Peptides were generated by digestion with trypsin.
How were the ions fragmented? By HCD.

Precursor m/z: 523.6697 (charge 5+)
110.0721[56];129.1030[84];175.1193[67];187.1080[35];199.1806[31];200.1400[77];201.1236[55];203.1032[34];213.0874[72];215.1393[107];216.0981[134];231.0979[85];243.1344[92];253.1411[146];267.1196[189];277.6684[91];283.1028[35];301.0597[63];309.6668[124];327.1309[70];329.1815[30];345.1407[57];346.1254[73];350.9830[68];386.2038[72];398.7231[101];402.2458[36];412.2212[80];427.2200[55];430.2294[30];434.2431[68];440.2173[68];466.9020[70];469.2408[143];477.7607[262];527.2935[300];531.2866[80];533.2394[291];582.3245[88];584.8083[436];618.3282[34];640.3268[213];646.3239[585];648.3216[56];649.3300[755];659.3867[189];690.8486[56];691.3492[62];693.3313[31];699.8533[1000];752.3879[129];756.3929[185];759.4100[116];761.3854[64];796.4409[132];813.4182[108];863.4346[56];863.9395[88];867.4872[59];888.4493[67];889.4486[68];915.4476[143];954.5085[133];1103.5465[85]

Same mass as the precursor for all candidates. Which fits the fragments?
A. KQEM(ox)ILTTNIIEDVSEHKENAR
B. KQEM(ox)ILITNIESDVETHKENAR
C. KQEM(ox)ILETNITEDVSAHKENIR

Which one? C, KQEM(ox)ILETNITEDVSAHKENIR.

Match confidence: 99%
Fragment matches: 110.0721 = immonium H, 175.1193 = y1, 187.1080 = internal VS, 203.1032 = internal ET-CO, 213.0874 = internal ET-H2O, 215.1393 = internal IT, 216.0981 = internal TN, 231.0979 = internal ET, 243.1344 = internal LE, 267.1196 = b4^2, 327.1309 = internal ETN-H2O, 329.1815 = internal TNI, 345.1407 = internal ETN, 346.1254 = internal TED, 386.2038 = b3, 398.7231 = y6^2, 402.2458 = y3, 430.2294 = internal TNIT, 434.2431 = y7^2, 466.9020 = y12^3, 469.2408 = y8-NH3^2, 477.7607 = y8^2, 527.2935 = y9^2, 531.2866 = y4, 533.2394 = b4, 582.3245 = b5-CH4SO, 584.8083 = y10^2, 618.3282 = a5, 640.3268 = y11-H2O^2, 646.3239 = b5, 649.3300 = y11^2, 659.3867 = y5, 690.8486 = y12-H2O^2, 691.3492 = y12-H2O^2 iso1, 699.8533 = y12^2, 756.3929 = y13^2, 759.4100 = b6, 796.4409 = y6, 813.4182 = y14^2, 863.9395 = y15^2, 867.4872 = y7, 888.4493 = b7, 889.4486 = b7 iso1, 954.5085 = y8, 1103.5465 = b9